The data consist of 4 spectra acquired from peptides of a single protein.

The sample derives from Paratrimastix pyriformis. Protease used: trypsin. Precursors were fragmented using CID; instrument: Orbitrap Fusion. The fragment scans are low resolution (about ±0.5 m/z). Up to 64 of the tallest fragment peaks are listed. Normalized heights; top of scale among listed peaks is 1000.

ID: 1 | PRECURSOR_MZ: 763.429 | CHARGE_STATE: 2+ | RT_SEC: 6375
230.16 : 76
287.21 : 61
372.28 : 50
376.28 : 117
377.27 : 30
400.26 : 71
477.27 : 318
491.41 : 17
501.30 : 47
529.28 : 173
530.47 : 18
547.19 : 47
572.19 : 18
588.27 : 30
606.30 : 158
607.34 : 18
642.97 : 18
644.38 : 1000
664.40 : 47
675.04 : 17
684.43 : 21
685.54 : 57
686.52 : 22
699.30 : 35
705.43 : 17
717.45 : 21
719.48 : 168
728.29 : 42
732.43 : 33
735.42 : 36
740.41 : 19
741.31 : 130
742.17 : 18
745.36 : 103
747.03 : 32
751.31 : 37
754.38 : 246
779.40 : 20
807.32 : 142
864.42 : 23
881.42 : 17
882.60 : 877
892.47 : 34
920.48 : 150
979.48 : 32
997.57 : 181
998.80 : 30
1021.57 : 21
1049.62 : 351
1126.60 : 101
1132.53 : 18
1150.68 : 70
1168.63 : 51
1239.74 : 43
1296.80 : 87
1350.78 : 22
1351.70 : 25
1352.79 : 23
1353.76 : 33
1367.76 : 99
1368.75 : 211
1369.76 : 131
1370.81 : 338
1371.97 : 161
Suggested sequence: [+229.1629]-GLEDYLETK[+229.1629]
Confidence in the match: 0.99
Fragment assignments:
- b1, 287.21
- a2, 372.28
- y1, 376.28
- y1 M+1, 377.27
- b2, 400.26
- y2, 477.27
- a3, 501.30
- b3, 529.28
- b3 M+1, 530.47
- y3, 606.30
- y3 M+1, 607.34
- b4, 644.38
- y4, 719.48
- p-H2O^2+, 754.38
- b5, 807.32
- y5-H2O, 864.42
- y5, 882.60
- a6, 892.47
- b6, 920.48
- y6-H2O, 979.48
- y6, 997.57
- a7, 1021.57
- b7, 1049.62
- y7, 1126.60
- b8, 1150.68
- y8, 1239.74

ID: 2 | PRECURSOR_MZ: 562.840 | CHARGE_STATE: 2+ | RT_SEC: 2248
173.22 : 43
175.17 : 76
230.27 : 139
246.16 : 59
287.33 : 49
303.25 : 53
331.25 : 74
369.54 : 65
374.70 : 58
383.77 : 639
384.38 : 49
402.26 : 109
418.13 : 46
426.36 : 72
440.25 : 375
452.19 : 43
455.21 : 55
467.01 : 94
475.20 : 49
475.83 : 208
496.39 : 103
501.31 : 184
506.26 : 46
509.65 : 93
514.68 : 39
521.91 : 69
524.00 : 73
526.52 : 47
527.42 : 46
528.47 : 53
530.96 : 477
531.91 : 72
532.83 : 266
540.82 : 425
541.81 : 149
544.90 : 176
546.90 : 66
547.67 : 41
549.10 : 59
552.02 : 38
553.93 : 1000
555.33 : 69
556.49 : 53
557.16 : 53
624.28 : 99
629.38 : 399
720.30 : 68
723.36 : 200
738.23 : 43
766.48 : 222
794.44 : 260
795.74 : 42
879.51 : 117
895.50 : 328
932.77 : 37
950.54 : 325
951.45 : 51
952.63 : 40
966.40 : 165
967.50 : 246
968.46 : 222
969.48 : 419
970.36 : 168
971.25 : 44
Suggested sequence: [+229.1629]-TAVQHLAR
Confidence in the match: 0.99
Fragment assignments:
- y1, 175.17
- y2, 246.16
- a1, 303.25
- b1, 331.25
- b5^2+, 383.77
- b2-H2O, 384.38
- b2, 402.26
- b6^2+, 440.25
- b7^2+, 475.83
- y4, 496.39
- b3, 501.31
- p-H2O^2+, 553.93
- y5, 624.28
- b4, 629.38
- y6, 723.36
- b5, 766.48
- y7, 794.44
- b6, 879.51
- b7, 950.54
- b7 M+1, 951.45

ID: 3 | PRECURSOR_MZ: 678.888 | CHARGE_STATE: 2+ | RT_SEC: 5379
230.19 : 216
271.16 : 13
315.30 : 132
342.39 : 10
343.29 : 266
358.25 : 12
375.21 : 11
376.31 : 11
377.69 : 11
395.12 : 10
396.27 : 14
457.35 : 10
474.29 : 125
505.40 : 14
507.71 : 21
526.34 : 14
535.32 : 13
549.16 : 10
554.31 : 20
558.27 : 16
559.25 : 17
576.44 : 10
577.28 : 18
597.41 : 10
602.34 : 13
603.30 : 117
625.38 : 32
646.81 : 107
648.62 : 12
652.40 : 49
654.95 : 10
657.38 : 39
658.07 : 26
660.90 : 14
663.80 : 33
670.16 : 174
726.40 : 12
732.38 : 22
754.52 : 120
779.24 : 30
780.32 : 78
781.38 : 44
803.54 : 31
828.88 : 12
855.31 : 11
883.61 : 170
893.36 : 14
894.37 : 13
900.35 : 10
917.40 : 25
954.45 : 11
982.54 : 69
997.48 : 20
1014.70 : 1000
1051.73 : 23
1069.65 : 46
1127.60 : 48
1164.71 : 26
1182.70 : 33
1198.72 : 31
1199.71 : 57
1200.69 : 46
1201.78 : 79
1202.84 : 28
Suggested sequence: [+229.1629]-LPNAEEVSLR
Confidence in the match: 0.99
Fragment assignments:
- a1, 315.30
- b1, 343.29
- y4, 474.29
- y9^2+, 507.71
- b3, 554.31
- y5, 603.30
- b4, 625.38
- p-H2O^2+, 670.16
- y6, 732.38
- b5, 754.52
- y7, 803.54
- b6, 883.61
- y8, 917.40
- b7, 982.54
- y9, 1014.70
- b8-H2O, 1051.73
- b8, 1069.65
- b9-H2O, 1164.71
- b9, 1182.70

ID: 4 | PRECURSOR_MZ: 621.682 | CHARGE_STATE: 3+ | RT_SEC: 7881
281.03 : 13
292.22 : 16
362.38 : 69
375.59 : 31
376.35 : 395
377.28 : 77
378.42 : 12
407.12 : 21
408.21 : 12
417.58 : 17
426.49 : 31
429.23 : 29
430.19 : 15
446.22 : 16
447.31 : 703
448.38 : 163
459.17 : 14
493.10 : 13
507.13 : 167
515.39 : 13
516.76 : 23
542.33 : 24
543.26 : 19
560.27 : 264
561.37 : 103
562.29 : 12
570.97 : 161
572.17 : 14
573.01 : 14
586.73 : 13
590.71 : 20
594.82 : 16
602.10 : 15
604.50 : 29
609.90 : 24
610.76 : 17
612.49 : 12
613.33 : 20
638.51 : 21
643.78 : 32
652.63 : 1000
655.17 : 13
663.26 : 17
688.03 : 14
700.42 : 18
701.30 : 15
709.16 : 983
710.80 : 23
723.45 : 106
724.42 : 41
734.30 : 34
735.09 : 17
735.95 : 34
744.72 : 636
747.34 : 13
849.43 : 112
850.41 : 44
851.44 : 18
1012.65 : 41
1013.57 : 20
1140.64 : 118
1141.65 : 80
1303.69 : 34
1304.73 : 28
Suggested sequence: [+229.1629]-DLLYDYQYLAK[+229.1629]
Confidence in the match: 0.99
Fragment assignments:
- y4^2+, 362.38
- y1, 376.35
- y1 M+1, 377.28
- y5^2+, 426.49
- y2-H2O, 429.23
- y2, 447.31
- y2 M+1, 448.38
- b6^2+, 507.13
- y3-H2O, 542.33
- y3, 560.27
- y3 M+1, 561.37
- b7^2+, 570.97
- b8^2+, 652.63
- b9^2+, 709.16
- y4, 723.45
- y4 M+1, 724.42
- b4, 734.30
- b10^2+, 744.72
- b5, 849.43
- b5 M+1, 850.41
- b6, 1012.65
- b6 M+1, 1013.57
- b7, 1140.64
- b7 M+1, 1141.65
- b8, 1303.69
- b8 M+1, 1304.73

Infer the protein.
Dynein heavy chain 1 (PAPYR_1981, A0ABQ8UXC6).